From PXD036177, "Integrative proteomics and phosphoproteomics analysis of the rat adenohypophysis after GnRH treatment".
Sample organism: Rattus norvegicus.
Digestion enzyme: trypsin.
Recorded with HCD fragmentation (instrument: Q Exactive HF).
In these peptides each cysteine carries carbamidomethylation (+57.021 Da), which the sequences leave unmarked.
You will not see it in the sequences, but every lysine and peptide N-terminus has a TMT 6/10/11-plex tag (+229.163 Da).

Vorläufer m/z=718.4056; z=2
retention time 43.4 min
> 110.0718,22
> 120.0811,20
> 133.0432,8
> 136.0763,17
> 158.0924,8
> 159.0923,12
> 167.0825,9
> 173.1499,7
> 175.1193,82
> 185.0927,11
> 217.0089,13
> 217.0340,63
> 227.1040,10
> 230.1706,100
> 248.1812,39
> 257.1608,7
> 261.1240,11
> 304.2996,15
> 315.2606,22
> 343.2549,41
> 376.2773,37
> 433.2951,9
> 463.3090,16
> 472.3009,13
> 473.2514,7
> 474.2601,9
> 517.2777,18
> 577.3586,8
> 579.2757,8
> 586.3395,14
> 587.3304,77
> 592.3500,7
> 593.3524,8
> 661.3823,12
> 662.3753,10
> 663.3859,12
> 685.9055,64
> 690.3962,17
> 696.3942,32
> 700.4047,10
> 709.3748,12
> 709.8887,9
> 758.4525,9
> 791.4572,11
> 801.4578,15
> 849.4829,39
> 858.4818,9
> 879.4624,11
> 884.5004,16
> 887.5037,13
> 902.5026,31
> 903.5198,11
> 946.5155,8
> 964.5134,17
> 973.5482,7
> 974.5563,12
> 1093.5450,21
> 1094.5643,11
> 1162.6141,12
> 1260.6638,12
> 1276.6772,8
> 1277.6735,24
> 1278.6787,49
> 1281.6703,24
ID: LEDLTTPYVR [confident]
Modifications: only the fixed ones | Chemical formula: C62[13C]4H107N14[15N]O20 | Precursor mass error: +3.1 ppm | Intensity explained: 43% | Neutral mass: 1434.797 Da | Residues the ladder does not order: P7-Y8
Fragment annotation:
| m/z | ion |
|---|---|
| 136.0763 | Y immonium |
| 158.0924 | y1-NH3 |
| 175.1193 | y1 |
| 230.1706 | tag ion |
| 257.1608 | y2-NH3 |
| 315.2606 | a1 |
| 343.2549 | b1 |
| 472.3009 | b2 |
| 517.2777 | y4-NH3 |
| 587.3304 | b3 |
| 700.4047 | b4 |
| 709.8887 | precursor-NH3^2 |
| 801.4578 | b5 |
| 849.4829 | y7 |
| 884.5004 | b6-H2O |
| 902.5026 | b6 |
| 946.5155 | y8-H2O |
| 964.5134 | y8 |
| 1093.5450 | y9 |
| 1162.6141 | b8 |